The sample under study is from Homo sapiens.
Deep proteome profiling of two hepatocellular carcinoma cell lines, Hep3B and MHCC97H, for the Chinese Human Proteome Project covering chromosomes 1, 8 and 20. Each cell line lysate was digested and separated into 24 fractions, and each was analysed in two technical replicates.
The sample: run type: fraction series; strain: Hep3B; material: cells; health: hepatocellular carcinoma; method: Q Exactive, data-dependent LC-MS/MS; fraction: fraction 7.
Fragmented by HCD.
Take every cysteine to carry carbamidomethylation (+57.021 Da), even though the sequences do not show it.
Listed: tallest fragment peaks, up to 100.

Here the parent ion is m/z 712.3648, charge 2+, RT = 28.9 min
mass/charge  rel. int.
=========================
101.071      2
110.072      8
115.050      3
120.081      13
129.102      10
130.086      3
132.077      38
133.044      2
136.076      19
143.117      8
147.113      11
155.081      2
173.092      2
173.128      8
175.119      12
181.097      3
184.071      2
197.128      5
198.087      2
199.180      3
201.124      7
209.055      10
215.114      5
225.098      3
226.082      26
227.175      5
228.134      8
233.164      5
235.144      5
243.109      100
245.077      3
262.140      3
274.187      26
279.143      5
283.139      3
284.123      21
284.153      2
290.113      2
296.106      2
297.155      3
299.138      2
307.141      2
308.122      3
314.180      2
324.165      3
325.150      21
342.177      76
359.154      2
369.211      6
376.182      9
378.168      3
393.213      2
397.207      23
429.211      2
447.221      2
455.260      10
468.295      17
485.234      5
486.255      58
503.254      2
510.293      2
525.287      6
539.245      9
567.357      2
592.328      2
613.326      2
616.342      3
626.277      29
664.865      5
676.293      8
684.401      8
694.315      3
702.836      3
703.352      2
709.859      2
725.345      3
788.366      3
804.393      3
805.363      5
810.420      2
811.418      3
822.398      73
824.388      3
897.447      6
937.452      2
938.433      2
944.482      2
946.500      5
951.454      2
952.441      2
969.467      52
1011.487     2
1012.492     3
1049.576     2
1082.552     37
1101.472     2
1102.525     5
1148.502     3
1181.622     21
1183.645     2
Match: NQVIFPVSYNDK (99%)
Calculated monoisotopic mass: 1422.7143 Da
Precursor error: +0.5 ppm
Intensity explained: 59%
Cleavages seen: 10 of 11
Species: Homo sapiens
Neutral mass: 1422.715 Da
Stretches of unproven order: N1-Q2
Peak annotations:
mz,ion
147.113,y1
262.140,y2
376.182,y3
539.245,y4
626.277,y5
725.345,y6
822.398,y7
969.467,y8
485.234,y8^2
1082.552,y9
1181.622,y10
243.109,b2
342.177,b3
455.260,b4
129.102,y1-18
130.086,y1-17
359.154,y3-17
804.393,y7-18
951.454,y8-18
952.441,y8-17
225.098,b2-18
226.082,b2-17
324.165,b3-18
325.150,b3-17
215.114,a2
314.180,a3
703.352,p-18^2
197.128,int. PV
228.134,int. QV
447.221,int. PVSY
676.293,int. PVSYND
101.071,Imm-Q
120.081,Imm-F
136.076,Imm-Y